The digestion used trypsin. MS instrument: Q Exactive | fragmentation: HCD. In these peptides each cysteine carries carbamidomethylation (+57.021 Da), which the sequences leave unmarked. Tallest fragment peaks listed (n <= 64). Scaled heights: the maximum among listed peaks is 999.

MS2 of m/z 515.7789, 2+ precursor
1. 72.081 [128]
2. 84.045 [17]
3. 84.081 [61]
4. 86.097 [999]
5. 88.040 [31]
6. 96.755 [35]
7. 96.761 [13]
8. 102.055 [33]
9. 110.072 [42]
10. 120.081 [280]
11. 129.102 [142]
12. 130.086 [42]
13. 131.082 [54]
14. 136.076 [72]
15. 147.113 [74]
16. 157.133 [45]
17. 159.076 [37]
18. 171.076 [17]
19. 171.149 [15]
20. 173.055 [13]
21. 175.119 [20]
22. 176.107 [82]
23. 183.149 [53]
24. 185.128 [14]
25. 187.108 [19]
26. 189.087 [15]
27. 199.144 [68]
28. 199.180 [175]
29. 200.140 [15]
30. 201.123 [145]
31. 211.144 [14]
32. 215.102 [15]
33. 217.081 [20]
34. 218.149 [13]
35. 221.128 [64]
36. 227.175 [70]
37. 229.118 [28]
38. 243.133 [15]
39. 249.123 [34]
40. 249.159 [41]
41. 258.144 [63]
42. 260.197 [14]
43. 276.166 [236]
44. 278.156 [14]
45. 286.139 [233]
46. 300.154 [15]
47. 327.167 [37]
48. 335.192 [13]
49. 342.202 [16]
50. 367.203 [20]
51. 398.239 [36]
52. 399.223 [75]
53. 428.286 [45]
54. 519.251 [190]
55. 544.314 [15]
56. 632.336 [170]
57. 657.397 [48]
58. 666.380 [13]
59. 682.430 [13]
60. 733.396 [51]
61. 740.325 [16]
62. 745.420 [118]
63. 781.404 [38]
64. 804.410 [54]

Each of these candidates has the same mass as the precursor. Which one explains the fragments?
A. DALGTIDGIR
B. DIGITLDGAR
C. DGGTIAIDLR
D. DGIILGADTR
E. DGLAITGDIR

The answer is D, DGIILGADTR.

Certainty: 99%
Assignments:
- 86.097: Imm-L/I
- 276.166: y2
- 286.139: b3
- 519.251: y5
- 199.180: int. II-CO
- 632.336: y6
- 745.420: y7
- 399.223: b4
- 227.175: int. II
- 258.144: a3
- 88.040: a1
- 175.119: y1
- 217.081: int. DT
- 189.087: int. DT-CO
- 173.055: b2